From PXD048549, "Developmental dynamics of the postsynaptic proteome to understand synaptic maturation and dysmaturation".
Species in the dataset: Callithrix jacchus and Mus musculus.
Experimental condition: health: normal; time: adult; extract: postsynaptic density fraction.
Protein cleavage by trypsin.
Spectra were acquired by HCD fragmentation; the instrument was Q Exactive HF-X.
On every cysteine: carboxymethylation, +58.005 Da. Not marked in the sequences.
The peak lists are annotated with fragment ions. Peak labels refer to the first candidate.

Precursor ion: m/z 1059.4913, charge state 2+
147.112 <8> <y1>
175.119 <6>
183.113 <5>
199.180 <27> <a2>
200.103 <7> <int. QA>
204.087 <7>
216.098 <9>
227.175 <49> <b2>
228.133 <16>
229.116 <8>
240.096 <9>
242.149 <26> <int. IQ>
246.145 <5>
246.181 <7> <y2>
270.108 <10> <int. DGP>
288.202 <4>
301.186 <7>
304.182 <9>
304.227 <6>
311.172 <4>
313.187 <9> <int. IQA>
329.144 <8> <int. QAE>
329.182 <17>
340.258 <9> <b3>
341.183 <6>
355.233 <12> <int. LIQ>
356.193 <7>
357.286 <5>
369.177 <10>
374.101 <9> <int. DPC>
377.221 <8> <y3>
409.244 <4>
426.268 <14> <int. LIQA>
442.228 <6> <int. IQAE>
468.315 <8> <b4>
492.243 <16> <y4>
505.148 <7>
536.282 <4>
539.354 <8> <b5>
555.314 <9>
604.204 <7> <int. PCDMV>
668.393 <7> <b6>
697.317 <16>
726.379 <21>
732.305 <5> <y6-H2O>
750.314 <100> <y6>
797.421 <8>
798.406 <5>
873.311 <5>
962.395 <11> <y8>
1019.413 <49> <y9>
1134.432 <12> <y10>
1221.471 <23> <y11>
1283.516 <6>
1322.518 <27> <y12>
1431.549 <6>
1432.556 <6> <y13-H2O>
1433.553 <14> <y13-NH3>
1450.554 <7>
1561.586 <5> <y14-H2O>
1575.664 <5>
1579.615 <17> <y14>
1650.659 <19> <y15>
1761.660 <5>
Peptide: LLIQAEQTSDGPDPCDMVK
Confidence in the match: very strong
Elemental formula: C88H144N22O34S2
Monoisotopic mass: 2116.9657 Da
Cleavages seen: 15 of 18
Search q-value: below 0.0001
From protein: Calcium voltage-gated channel auxiliary subunit alpha2delta 1 (CACNA2D1, A0A8J8XG50)
Organism: Callithrix jacchus
Residues whose order the peaks leave open: P12-D13, P14-C15